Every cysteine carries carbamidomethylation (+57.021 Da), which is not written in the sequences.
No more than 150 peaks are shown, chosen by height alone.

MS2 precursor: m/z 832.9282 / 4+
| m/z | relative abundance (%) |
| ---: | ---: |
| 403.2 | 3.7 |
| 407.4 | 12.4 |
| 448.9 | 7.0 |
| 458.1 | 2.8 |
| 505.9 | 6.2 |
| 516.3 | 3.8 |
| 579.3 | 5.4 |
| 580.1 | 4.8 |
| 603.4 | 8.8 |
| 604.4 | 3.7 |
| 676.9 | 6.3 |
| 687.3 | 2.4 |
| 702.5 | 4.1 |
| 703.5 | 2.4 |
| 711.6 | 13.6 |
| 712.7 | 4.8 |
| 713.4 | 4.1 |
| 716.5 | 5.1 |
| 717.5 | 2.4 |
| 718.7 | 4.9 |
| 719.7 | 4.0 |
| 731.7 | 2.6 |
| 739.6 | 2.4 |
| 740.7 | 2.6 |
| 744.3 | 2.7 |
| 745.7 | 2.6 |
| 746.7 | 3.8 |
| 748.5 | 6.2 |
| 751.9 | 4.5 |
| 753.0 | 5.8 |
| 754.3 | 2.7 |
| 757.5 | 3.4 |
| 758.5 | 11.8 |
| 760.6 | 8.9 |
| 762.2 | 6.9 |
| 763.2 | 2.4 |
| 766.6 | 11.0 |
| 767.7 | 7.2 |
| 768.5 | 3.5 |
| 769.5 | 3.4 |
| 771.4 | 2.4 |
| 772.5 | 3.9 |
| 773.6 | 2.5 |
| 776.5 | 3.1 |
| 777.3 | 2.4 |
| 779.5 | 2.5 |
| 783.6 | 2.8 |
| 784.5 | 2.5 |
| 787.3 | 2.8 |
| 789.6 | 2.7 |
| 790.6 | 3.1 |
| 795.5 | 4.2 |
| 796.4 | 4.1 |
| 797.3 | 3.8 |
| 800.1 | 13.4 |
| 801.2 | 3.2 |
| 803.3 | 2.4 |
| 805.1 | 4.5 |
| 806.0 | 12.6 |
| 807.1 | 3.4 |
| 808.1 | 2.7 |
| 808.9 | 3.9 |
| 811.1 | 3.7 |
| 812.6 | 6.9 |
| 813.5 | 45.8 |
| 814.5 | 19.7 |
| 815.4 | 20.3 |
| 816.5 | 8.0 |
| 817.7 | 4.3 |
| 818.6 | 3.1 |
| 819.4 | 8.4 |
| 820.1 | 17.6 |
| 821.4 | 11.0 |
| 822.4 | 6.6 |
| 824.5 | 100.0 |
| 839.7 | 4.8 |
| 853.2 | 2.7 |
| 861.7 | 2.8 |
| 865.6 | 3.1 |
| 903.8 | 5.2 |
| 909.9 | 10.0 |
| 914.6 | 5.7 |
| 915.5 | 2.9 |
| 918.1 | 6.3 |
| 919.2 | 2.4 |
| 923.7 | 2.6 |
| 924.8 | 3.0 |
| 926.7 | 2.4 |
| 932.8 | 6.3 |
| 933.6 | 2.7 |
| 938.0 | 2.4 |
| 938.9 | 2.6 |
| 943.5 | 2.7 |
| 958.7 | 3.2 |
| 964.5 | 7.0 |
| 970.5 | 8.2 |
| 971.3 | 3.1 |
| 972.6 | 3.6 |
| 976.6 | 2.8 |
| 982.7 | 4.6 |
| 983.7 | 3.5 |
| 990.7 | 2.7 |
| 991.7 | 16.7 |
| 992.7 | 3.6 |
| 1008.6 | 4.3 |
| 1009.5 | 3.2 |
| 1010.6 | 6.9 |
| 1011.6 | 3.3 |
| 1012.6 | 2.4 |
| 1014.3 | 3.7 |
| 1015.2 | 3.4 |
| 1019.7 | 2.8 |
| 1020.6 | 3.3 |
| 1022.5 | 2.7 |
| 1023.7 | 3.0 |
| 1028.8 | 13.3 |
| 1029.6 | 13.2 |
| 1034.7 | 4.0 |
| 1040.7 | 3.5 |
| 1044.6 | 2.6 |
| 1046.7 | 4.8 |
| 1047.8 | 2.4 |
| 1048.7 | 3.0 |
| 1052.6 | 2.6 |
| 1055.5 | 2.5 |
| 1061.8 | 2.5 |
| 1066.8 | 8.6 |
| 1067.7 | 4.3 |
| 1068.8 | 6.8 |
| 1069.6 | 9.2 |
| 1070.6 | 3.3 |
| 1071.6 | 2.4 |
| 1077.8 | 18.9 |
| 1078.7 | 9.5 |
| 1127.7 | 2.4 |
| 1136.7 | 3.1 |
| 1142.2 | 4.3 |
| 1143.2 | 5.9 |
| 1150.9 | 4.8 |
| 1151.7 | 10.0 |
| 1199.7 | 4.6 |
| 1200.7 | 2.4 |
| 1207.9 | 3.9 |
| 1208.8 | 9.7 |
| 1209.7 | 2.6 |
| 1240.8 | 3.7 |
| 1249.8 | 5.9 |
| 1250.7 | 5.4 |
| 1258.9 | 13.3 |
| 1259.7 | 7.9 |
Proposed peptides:
1. QVLSDLQRDLDSHTLIM[Oxidation]GDFNTPLSILDR - 0.99
Mods: oxidation on M17 | Chemical formula: C143H234N40O49S | Calculated monoisotopic mass: 3327.6769 Da | Explained intensity: 22% | Backbone bonds with an ion: 9 of 28 | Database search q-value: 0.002 | Neutral mass: 3327.684 Da | Order taken from the database: Q1-D9, L10-M17, G18-D19, F20-N21, L27-R29
Labelled peaks: y7 = 813.5 | y7 isotope = 814.5 | b19^2+ = 1077.8 | b17^2+ = 991.7 | b22^2+ = 1258.9 | y9 or y27-18^3+ = 1028.8 | b21^3+ = 806.0 | y7^2+ = 407.4 | b24^3+ or b16-17^2+ = 909.9 | y5 = 603.4 | y8 = 914.6 | y6 = 716.5 | y4 = 516.3 | y3 = 403.2 | y5 isotope = 604.4 | y8 isotope = 915.5 | b9 = 1055.5 | y6 isotope = 717.5

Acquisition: Sample conditions: run type: standard; material: synthetic tryptic peptide pool. These are CID spectra acquired on Orbitrap Fusion ETD. Low-resolution MS/MS; allow 0.5 m/z on fragment masses. Origin: chemical peptide synthesis.